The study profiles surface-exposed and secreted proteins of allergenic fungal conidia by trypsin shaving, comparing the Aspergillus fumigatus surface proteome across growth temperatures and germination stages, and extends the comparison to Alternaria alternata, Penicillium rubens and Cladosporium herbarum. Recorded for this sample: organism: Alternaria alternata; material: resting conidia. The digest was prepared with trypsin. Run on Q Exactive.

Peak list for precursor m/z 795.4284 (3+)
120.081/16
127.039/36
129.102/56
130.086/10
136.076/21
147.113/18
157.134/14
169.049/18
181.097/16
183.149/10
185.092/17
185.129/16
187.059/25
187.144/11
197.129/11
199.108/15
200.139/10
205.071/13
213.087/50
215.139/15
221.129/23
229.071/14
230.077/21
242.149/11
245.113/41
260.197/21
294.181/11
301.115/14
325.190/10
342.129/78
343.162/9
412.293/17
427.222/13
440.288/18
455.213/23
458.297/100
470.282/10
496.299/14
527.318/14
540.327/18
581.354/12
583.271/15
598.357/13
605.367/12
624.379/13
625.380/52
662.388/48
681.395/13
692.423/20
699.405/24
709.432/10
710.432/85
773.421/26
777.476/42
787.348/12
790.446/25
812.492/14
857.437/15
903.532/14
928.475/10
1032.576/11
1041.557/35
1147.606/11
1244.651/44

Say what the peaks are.
120.081,immonium F
129.102,y_1-H2O+
130.086,y_1-NH3+
147.113,y_1+
157.134,a_2+
185.129,b_2+
260.197,y_2+
294.181,y_5-H2O++
342.129,int PDE
343.162,int LND
412.293,b_4+
440.288,y_4-H2O+
455.213,int PDEI
458.297,y_4+
527.318,b_5+
583.271,int PDEIQ
598.357,b_6+
605.367,y_5+
662.388,y_6+
681.395,b_7-H2O+
699.405,b_7+
773.421,y_7-NH3+
790.446,y_7+
812.492,b_8+
903.532,y_8+
1032.576,y_9+
1041.557,b_10+
1147.606,y_10+
1244.651,y_11+

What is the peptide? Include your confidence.
IAKVDATLNDVPDEIQGFPTIK
Assignment confidence: 0.99

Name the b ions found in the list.
b2, b4, b5, b6, b7, b8 and b10.

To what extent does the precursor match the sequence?
We calculate m/z 795.4284, so the error is -0.1 ppm.

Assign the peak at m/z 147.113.
The peak at m/z 147.113 belongs to y_1+, i.e. the last residue (K), charge 1+.

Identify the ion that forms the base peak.
m/z 458.297 corresponds to y_4+, i.e. the last 4 residues (PTIK), charge 1+.